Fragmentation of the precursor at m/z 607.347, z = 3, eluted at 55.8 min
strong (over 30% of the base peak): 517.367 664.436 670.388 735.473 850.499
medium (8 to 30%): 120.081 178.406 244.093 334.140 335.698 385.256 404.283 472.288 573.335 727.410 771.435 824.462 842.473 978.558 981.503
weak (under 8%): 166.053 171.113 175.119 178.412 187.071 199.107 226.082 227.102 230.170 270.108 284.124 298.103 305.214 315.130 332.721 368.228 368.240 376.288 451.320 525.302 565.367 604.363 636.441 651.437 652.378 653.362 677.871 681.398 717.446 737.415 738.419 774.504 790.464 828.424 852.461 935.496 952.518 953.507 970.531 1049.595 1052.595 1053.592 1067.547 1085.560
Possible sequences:
1) (+304.21)-VLFADQATPTSPIR - secure
Formula: C76[13C]7H135N19[15N]2O24 | Calculated monoisotopic mass: 1819.0164 Da | Intensity explained: 79% | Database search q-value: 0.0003 | Observed mass: 1819.019 Da | Termini: one end was not made by the enzyme | Order not fixed by the main ion series: P12-I13
Ion assignments:
120.081 immonium F
171.113 internal TP-CO
175.119 y1
187.071 internal AD
199.107 internal TP
244.093 internal DQ
305.214 whole tag
315.130 internal ADQ
334.140 internal FAD
335.698 y6^2
368.228 y3-NH3
376.288 a1
385.256 y3
404.283 b1
472.288 y4
517.367 b2
573.335 y5
636.441 a3
652.378 y6-H2O
653.362 y6-NH3
664.436 b3
670.388 y6
735.473 b4
771.435 y7
824.462 y8-H2O
842.473 y8
850.499 b5
952.518 y9-H2O
953.507 y9-NH3
970.531 y9
978.558 b6
1049.595 b7
1067.547 y10-H2O
1085.560 y10

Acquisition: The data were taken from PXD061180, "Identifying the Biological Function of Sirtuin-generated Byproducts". Sample from Homo sapiens. Protease used: trypsin. Note that the data were acquired on Orbitrap Fusion Lumos with HCD fragmentation.